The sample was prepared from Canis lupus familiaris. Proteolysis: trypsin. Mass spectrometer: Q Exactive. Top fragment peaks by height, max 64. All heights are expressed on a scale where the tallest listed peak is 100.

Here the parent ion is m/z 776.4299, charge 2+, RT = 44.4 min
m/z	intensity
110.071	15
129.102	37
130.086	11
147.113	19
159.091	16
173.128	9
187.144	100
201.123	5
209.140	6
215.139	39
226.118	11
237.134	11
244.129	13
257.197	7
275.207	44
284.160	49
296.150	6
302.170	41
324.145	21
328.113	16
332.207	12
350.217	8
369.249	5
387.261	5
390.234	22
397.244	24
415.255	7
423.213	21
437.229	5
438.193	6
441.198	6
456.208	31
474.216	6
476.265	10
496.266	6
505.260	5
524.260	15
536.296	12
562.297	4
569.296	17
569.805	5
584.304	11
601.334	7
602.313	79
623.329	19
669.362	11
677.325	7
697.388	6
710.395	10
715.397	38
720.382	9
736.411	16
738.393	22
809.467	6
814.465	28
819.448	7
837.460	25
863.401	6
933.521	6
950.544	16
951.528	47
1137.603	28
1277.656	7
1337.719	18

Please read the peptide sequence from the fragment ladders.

The precursor, m/z 776.4299 with charge state 2+, has neutral mass 1550.845 Da.

In the y series, reading runs from the C-terminus and begins at water plus a proton (19.018):
y1 147.113: +128.095 = K
y2 275.207: +128.094 = K
y3 390.234: +115.027 = D
y4 505.260: +115.026 = D
y5 602.313: +97.053 = P
y6 715.397: +113.084 = L/I
y7 814.465: +99.068 = V
y8 951.528: +137.063 = H
y9 1137.603: +186.075 = W
y11 1337.719: +200.116 = a gap (could be L/I + S, or T + V, in either order)
Last y ion to whole peptide (MH+): 214.13 = a gap (could be L/I + T, in either order)

b ions in order from the N-terminus, measured from a proton (1.007):
b2 215.139: +214.132 = a gap (could be L/I + T, in either order)
b3 302.170: +87.031 = S
b4 415.255: +113.085 = L/I
b5 601.334: +186.079 = W
b6 738.393: +137.059 = H
b7 837.460: +99.067 = V
b8 950.544: +113.084 = L/I
b? 1277.656: +327.112 = unidentified residues
Subtract the last b ion from the whole peptide (MH+, less water): 256.19 = a gap consistent with K + K

Result: [gap 214.132]SLWHVLPDDKK, incomplete where a mass is shown. I and L are not distinguished.

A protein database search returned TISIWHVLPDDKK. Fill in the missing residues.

- TI: calculated 214.132, observed 214.132
The whole peptide comes to 1550.846 Da, against 1550.845 measured.

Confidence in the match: almost certain
Peak identities:
mz,ion
147.113,y_1
275.207,y_2
390.234,y_3
505.260,y_4
602.313,y_5
715.397,y_6
814.465,y_7
951.528,y_8
476.265,y_8++
1137.603,y_9
1337.719,y_11
669.362,y_11++
215.139,b_2
302.170,b_3
415.255,b_4
601.334,b_5
738.393,b_6
837.460,b_7
950.544,b_8
1277.656,b_11
129.102,y_1-H2O
130.086,y_1-NH3
257.197,y_2-H2O
584.304,y_5-H2O
697.388,y_6-H2O
933.521,y_8-H2O
284.160,b_3-H2O
397.244,b_4-H2O
720.382,b_6-H2O
819.448,b_7-H2O
187.144,a_2
387.261,a_4
710.395,a_6
809.467,a_7
173.128,int IS-CO
201.123,int IS
209.140,int HV-CO
237.134,int HV
244.129,int DK
296.150,int WH-CO
324.145,int WH
328.113,int PDD
350.217,int HVL
423.213,int WHV
437.229,int IWH
441.198,int LPDD
456.208,int PDDK
524.260,int SIWH
536.296,int IWHV
110.071,Imm-H
159.091,Imm-W